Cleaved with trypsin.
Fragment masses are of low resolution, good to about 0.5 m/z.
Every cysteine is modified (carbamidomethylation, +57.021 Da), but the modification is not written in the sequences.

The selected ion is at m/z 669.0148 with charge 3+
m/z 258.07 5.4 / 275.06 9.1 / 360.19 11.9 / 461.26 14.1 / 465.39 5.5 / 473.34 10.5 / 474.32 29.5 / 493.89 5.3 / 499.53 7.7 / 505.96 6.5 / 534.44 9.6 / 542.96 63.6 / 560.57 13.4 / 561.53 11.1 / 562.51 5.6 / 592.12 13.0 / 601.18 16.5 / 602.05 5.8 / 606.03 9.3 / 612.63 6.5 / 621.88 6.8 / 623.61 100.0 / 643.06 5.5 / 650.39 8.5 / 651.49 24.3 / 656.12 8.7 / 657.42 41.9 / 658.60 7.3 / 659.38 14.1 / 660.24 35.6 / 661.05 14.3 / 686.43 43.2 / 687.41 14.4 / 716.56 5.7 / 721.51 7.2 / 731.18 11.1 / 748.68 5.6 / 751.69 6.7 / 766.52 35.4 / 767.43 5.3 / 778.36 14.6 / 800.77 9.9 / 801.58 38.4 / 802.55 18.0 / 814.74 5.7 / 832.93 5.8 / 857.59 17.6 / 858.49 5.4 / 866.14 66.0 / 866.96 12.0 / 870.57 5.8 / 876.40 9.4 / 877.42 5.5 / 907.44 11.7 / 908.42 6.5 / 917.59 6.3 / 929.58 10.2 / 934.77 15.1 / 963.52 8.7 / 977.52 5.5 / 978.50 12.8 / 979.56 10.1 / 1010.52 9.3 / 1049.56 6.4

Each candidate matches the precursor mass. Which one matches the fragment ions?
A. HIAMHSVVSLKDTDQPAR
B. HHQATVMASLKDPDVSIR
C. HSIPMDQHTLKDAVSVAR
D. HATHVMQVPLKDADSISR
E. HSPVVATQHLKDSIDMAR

B, which is HHQATVMASLKDPDVSIR.

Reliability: 99%
Peak assignments:
623.61,y17+++
866.14,y16++
686.43,y6
657.42,b6-NH3 or y12-H2O++
801.58,y7
660.24,b12++
766.52,y14++ or b14++
474.32,y4 or b4
651.49,b12-H2O++
802.55,y7 iso1
601.18,y11++
934.77,y17++
687.41,y6 iso1
592.12,y11-H2O++
473.34,b9-H2O++ or b13+++
929.58,y8
876.40,b8
275.06,b2
963.52,b9
465.39,y8++
877.42,b8 iso1